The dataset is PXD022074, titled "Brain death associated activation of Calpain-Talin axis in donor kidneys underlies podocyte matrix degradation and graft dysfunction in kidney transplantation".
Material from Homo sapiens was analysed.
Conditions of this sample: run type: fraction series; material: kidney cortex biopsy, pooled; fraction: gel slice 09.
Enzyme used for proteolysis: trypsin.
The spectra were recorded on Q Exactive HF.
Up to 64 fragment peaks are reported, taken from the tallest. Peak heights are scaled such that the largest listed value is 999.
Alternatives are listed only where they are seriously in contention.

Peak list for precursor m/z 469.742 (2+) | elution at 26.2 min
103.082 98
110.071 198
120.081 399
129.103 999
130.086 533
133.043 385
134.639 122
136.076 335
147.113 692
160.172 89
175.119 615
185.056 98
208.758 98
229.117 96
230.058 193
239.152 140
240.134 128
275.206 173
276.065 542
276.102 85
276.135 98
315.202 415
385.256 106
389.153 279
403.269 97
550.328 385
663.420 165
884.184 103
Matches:
* C(cam)DLFQKK (confident)
Modified residues: carbamidomethylation on C1 | Elemental formula: C41H67N11O12S | Monoisotopic mass: 937.4691 Da | Intensity explained: 65% | Bond coverage: 5 of 6 | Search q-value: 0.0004 | Organism: Homo sapiens | Order not fixed by the main ion series: C1-D2
Explained peaks:
m/z 120.08: immonium F
m/z 129.10: y(1)-H2O
m/z 130.09: y(1)-NH3
m/z 133.04: a(1)
m/z 147.11: y(1)
m/z 229.12: internal-DL
m/z 275.21: y(2)
m/z 276.07: b(2)
m/z 276.14: internal-FQ
m/z 385.26: y(3)-H2O
m/z 389.15: b(3)
m/z 403.27: y(3)
m/z 550.33: y(4)
m/z 663.42: y(5)